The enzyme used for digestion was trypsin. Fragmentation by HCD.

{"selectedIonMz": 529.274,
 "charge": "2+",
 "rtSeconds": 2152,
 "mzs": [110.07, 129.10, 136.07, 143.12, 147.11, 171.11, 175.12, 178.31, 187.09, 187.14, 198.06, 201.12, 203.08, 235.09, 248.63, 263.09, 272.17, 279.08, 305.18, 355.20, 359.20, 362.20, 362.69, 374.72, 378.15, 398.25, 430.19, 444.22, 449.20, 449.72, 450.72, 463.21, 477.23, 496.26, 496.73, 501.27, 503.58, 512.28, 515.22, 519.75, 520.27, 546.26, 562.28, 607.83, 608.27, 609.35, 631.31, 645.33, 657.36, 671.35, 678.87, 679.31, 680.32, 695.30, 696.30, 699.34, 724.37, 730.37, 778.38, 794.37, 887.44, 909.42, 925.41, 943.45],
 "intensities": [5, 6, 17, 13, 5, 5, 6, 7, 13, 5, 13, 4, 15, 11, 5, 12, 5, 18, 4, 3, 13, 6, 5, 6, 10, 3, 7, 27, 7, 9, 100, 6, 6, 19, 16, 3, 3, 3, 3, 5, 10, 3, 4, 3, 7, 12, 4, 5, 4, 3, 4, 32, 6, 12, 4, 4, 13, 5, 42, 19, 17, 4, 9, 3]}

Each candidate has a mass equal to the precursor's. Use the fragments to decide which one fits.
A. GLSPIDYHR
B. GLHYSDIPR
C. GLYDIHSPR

Which one? C, GLYDIHSPR. Matching b and y ions: 5 for A, 5 for B and 15 for C.

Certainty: secure
Matched peaks:
mz,ion
110.07,immonium H
136.07,immonium Y
143.12,a2
171.11,b2
175.12,y1
248.63,y4 2+
272.17,y2
305.18,y5 2+
359.20,y3
362.69,y6 2+
444.22,y7 2+
449.20,b4
496.26,y4
520.27,parent-H2O 2+
562.28,b5
609.35,y5
671.35,a6
699.34,b6
724.37,y6
887.44,y7